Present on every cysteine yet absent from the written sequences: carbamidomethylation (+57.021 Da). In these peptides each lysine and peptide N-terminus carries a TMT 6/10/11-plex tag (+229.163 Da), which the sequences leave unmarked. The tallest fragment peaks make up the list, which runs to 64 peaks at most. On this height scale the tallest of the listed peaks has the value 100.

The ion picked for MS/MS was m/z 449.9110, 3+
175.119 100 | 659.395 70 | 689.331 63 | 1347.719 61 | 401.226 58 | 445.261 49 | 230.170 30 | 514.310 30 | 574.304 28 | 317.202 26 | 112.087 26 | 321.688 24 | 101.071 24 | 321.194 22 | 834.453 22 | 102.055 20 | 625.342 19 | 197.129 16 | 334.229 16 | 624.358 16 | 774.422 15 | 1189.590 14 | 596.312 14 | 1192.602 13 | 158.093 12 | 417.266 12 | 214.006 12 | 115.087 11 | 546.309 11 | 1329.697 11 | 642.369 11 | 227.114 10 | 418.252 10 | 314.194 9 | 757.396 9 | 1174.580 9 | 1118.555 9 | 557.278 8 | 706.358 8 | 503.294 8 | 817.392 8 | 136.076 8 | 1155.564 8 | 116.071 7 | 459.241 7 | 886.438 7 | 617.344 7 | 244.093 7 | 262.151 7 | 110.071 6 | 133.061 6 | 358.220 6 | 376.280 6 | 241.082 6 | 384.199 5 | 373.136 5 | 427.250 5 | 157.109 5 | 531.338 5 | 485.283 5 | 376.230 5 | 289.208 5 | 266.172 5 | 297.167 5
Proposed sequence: SQEDQLSRR - 99%
Mass error: +0.5 ppm
Bonds covered: 7 of 8
Protein: Charged multivesicular body protein 1a (CHMP1A, Q9HD42)
Location: 182-190
Residues whose order the peaks leave open: S7-R8
Identified fragments:
- 175.119: y1
- 659.395: y5
- 689.331: b4
- 1347.719: precursor
- 401.226: y3-17
- 445.261: b2
- 230.170: whole tag
- 514.310: y4-17
- 574.304: b3
- 317.202: b1
- 112.087: imm R-17
- 321.688: y5-17^2
- 101.071: imm Q
- 321.194: y5-18^2
- 102.055: imm E
- 774.422: y6
- 158.093: y1-17
- 417.266: a2
- 546.309: a3
- 642.369: y5-17
- 418.252: y3
- 314.194: y2-17
- 757.396: y6-17
- 557.278: b3-17
- 817.392: b5
- 886.438: y7-17
- 244.093: internal-DQ
- 373.136: internal-QED
- 427.250: b2-18
- 157.109: y1-18
- 531.338: y4
- 485.283: internal-QLSR
- 289.208: a1
- 266.172: y4^2

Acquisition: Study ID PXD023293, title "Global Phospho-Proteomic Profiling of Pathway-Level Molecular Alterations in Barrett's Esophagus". Organism of origin: Homo sapiens. Recorded for this sample: material: esophageal biopsy; multiplexed: Barrett's esophagus, paired adjacent normal and non-Barrett's control biopsies. Proteolytic enzyme: trypsin. Source instrument: Q Exactive HF-X. Peaks come from MaxQuant's processed lists, in which most multiply charged fragments are given as 1+.